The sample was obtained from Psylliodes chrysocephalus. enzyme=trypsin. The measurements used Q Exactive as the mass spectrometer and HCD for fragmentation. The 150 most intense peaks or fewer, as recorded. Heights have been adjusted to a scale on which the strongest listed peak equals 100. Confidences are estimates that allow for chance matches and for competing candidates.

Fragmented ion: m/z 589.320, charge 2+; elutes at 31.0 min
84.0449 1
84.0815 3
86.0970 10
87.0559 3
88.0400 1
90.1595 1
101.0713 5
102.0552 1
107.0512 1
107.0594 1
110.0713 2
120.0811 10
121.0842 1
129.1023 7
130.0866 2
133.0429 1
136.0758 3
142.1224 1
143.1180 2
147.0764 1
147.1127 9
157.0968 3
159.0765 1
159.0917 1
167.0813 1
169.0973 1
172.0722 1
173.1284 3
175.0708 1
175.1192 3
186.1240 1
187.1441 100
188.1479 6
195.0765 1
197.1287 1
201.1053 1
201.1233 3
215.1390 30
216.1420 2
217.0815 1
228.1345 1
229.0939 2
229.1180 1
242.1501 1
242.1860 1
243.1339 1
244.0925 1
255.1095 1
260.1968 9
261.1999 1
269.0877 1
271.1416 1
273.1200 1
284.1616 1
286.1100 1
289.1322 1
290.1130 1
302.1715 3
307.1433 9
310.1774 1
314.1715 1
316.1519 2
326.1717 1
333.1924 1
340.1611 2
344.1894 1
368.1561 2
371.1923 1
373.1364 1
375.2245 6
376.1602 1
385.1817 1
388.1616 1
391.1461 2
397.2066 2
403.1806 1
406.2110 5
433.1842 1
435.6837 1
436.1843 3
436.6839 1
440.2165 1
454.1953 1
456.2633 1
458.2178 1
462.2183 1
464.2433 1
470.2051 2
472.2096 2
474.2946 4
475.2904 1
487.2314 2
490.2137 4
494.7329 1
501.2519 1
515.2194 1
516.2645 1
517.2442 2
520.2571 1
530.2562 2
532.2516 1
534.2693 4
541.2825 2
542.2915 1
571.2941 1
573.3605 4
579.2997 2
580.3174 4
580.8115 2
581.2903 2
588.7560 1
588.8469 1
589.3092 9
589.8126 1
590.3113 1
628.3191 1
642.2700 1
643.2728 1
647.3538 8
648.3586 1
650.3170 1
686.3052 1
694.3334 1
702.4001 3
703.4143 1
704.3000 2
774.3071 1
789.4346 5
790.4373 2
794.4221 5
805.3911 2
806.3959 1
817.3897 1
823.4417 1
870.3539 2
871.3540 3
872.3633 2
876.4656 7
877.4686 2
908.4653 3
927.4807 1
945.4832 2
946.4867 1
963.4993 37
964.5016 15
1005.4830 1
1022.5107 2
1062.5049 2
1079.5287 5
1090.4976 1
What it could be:
1) TLSSSEVVDLK (prob. 99%)
Mods: none
Monoisotopic mass: 1176.6238 Da
Share of listed intensity explained: 62%
From protein: non-specific serine/threonine protein kinase (PSYICH_LOCUS4557, A0A9P0CR31)
Location: 8641-8651
Residues whose order the peaks leave open: T1-L2
Identified fragments: 147.11 y1, 260.20 y2, 375.22 y3, 474.29 y4, 573.36 y5, 702.40 y6, 789.43 y7, 876.47 y8, 963.50 y9, 215.14 b2, 302.17 b3, 129.10 y1-18, 130.09 y1-17, 242.19 y2-18, 945.48 y9-18, 197.13 b2-18, 284.16 b3-18, 371.19 b4-18, 187.14 a2, 580.32 precursor-18^2+, 580.81 precursor-17^2+, 147.08 SS-28 internal, 173.13 LS-28 internal, 175.07 SS internal, 201.12 LS internal, 217.08 SE internal, 229.12 EV internal, 314.17 VVD internal, 316.15 SEV internal, 391.15 SSSE internal, 403.18 SSEV internal, 84.04 imm E-18, 84.08 imm K-17, 86.10 imm L/I, 88.04 imm D, 102.06 imm E, 188.15 a2 M+1, 216.14 b2 M+1, 261.20 y2 M+1, 790.44 y7 M+1, 877.47 y8 M+1, 946.49 y9-18 M+1, 964.50 y9 M+1